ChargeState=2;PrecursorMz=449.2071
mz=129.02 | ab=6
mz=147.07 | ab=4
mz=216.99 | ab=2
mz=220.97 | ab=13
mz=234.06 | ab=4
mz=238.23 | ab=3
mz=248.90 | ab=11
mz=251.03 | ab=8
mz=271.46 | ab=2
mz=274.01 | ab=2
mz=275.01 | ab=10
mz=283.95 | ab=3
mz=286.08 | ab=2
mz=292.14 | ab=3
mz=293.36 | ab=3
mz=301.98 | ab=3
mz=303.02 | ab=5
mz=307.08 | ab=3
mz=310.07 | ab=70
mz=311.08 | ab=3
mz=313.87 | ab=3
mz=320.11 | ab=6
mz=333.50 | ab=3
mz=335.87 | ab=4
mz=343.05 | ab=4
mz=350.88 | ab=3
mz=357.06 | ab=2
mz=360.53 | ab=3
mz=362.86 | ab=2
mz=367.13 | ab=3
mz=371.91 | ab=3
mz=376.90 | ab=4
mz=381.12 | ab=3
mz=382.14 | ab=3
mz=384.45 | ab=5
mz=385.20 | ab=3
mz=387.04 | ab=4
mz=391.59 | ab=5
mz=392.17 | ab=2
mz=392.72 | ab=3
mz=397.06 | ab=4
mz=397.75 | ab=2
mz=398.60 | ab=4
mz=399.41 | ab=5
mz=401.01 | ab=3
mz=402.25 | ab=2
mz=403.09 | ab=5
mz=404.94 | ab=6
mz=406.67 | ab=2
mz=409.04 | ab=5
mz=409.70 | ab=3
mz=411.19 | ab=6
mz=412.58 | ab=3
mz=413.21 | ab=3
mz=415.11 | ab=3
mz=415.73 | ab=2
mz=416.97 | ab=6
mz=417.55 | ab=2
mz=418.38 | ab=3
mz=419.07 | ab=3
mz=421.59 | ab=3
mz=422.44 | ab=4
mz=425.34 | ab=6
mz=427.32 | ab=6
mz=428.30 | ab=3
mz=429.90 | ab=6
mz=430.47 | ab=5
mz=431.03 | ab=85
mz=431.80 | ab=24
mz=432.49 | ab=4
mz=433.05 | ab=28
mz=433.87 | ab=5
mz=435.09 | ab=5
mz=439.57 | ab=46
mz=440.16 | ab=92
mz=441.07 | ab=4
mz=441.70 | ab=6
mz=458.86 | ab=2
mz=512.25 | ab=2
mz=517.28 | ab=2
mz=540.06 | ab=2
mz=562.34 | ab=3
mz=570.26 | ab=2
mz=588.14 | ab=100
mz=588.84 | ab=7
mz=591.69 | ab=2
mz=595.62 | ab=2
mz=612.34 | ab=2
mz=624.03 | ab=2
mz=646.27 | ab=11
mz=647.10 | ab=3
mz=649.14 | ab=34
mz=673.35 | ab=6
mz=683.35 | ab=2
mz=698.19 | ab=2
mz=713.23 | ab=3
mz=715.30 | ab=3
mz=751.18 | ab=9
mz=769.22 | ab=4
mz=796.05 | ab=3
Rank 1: TFSHDYK 0.95
Modifications: none
Formula: C41H56N10O13
Monoisotopic mass: 896.4028 Da
Explained intensity: 40%
Backbone bonds with an ion: 3 of 6
Observed mass: 896.400 Da
Order taken from the database: T1-F2, S3-D5
Annotation:
129.02 → y1-H2O
147.07 → y1
220.97 → a2
248.90 → b2
310.07 → y2
440.16 → prec-H2O++
588.14 → b5
649.14 → y5
751.18 → b6

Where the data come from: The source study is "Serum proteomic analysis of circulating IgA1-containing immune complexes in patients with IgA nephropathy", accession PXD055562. Sample source (organism): Homo sapiens. The protein sample was treated with trypsin for digestion. Note that the instrument was LTQ Orbitrap Velos. Expect fragment mass errors of up to 0.5 m/z.